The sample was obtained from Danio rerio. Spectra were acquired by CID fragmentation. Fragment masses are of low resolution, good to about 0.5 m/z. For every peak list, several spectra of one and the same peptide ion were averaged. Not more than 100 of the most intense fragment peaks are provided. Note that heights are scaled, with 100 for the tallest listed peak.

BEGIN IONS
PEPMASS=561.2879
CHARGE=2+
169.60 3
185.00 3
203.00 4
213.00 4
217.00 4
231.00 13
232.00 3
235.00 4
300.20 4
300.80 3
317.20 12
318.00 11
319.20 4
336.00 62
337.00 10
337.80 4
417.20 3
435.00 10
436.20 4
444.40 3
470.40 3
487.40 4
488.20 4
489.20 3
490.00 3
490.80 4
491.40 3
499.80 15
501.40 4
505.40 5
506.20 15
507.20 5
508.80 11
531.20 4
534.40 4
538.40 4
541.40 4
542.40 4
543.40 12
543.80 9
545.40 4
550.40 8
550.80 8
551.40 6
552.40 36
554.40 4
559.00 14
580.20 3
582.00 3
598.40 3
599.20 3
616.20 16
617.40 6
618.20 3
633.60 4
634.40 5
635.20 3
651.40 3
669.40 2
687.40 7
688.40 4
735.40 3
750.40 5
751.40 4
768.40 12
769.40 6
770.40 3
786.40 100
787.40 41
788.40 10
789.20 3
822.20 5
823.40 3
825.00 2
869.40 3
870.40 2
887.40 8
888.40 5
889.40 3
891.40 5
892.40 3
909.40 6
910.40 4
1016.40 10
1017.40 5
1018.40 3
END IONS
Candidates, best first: {"VISSTQAVTES": "very high, 99%"}
Formula: C46H80N12O20; Theoretical neutral mass: 1120.5612 Da; Share of listed intensity explained: 54%; Residues whose order the peaks leave open: V1-I2, T5-Q6
Assigned peaks: 786.40 [b8]; 336.00 [y3]; 787.40 [b8 M+1]; 552.40 [p-H2O^2]; 616.20 [b6]; 506.20 [y5]; 768.40 [b8-H2O]; 435.00 [y4]; 1016.40 [b10]; 887.40 [b9]; 687.40 [b7]; 909.40 [y9]; 1017.40 [b10 M+1]; 891.40 [y9-H2O]; 507.20 [y5 M+1]; 888.40 [b9 M+1]; 300.20 [b3]; 217.00 [y2-H2O]; 213.00 [b2]; 235.00 [y2]; 910.40 [y9 M+1]; 735.40 [y7]; 185.00 [a2]; 869.40 [b9-H2O]